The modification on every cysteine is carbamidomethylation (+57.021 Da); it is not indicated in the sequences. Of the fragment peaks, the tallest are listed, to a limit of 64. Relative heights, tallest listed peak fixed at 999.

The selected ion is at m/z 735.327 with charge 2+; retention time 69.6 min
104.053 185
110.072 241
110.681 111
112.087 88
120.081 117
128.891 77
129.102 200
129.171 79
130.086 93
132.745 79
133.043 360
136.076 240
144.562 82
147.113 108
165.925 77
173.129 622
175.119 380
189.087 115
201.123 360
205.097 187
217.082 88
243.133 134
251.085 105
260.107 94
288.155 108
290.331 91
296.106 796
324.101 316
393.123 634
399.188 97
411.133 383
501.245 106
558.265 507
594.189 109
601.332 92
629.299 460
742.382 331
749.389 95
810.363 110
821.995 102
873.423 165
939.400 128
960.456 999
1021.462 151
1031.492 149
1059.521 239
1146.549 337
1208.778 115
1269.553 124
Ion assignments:
mz,ion
175.119,y1 +R
501.245,y4 +PND
558.265,y5 +G
629.299,y6 +A
742.382,y7 +L
873.423,y8 +M
960.456,y9 +S
1059.521,y10 +V
1146.549,y11 +S
324.101,b2 +CY
411.133,b3 +S
393.123,b3-H2O
133.043,a1
296.106,a2
104.053,immonium M
112.087,immonium R-NH3
136.076,immonium Y
Putative IDs:
* CYSVSMLAGPNDR - 99%
Theoretical neutral mass: 1468.6439 Da
Bond coverage: 9 of 12
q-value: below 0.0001
Protein: Ubiquitin recognition factor in ER-associated degradation protein 1 (A0A8C4E2H9)
Location: 32-44
Organism: Dicentrarchus labrax
Measured neutral mass: 1468.639 Da
Order not shown by the fragments: C1-Y2, P10-D12

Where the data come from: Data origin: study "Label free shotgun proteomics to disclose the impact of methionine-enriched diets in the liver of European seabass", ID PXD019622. The sample analysed here came from Dicentrarchus labrax. Sample details: material: liver; time: 85 days of feeding. Protease for the digest: trypsin. The data come from Q Exactive.